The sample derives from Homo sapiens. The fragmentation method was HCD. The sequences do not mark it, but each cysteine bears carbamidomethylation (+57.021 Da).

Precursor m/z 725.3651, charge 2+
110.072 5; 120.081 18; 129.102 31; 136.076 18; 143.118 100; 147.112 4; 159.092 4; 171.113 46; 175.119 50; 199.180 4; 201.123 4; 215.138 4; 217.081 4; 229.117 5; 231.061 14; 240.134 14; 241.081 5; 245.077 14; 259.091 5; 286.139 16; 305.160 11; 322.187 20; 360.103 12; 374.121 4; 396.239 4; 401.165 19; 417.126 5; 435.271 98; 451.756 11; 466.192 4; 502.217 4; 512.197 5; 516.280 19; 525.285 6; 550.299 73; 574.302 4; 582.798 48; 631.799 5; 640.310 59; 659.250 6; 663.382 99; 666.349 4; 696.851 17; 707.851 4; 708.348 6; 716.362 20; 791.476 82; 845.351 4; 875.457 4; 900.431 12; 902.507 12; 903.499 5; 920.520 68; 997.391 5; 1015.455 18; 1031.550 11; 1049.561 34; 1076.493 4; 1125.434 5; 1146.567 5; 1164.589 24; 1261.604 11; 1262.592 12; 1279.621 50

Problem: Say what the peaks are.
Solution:
175.12 → y1 +R
322.19 → y2 +F
435.27 → y3 +L
550.30 → y4 +D
663.38 → y5 +L
791.48 → y6 +K
396.24 → y6^2
920.52 → y7 +E
1049.56 → y8 +E
525.29 → y8^2
1164.59 → y9 +D
582.80 → y9^2
1279.62 → y10 +D
640.31 → y10^2
696.85 → y11^2 +L
171.11 → b2 +GL
286.14 → b3 +D
401.17 → b4 +D
659.25 → b6 +EE
900.43 → b8 +KL
1015.46 → b9 +D
305.16 → y2-17
902.51 → y7-18
903.50 → y7-17
451.76 → y7-18^2
1031.55 → y8-18
516.28 → y8-18^2
1261.60 → y10-18
1262.59 → y10-17
631.80 → y10-17^2
512.20 → b5-18
143.12 → a2
716.36 → prec-18^2
201.12 → internal-LD-28
217.08 → internal-DE-28
229.12 → internal-LD
231.06 → internal-DD
241.08 → internal-EE-18
245.08 → internal-DE
259.09 → internal-EE
360.10 → internal-DDE
374.12 → internal-DEE
502.22 → internal-DEEK
120.08 → Imm-F

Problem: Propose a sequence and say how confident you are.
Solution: GLDDEEKLDLFR
Estimated confidence: near certain, 99%
Could also be: -